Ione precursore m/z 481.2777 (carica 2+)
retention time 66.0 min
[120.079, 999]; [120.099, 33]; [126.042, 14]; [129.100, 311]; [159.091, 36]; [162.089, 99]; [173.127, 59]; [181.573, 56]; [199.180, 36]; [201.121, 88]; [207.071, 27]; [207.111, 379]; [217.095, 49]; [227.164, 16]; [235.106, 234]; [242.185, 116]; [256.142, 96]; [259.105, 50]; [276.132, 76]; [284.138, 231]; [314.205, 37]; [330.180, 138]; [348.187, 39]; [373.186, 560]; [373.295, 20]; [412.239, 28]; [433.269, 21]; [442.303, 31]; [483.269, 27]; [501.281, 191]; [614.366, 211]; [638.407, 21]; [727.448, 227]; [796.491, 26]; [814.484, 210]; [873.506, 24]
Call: FSLLKPWA, very strong, 99%
PTMs: none
Precursor error: -2.5 ppm
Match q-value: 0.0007
Source protein: Extracellular glycoprotein lacritin (LACRT, Q9GZZ8)
Species: Homo sapiens
Observed mass: 960.541 Da
Residues whose order the peaks leave open: W7-A8
Labelled peaks: 120.079 = immonium F, 159.091 = immonium W, 173.127 = internal-SL-CO, 201.121 = internal-SL, 207.111 = a2, 217.095 = b2-H2O, 235.106 = b2, 242.185 = internal-LK, 256.142 = internal-PW-CO, 276.132 = y2, 284.138 = internal-PW, 314.205 = internal-SLL, 330.180 = b3-H2O, 348.187 = b3, 373.186 = y3, 442.303 = internal-SLLK, 483.269 = y4-H2O, 501.281 = y4, 614.366 = y5, 727.448 = y6, 814.484 = y7

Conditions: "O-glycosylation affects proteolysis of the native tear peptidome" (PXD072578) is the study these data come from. The biological material was derived from Homo sapiens. Sample conditions: material: tear fluid; extract: endogenous peptides (10 kDa filtrate). No protease was used to prepare these peptides. Fragment spectra were generated by HCD and measured on Orbitrap Eclipse.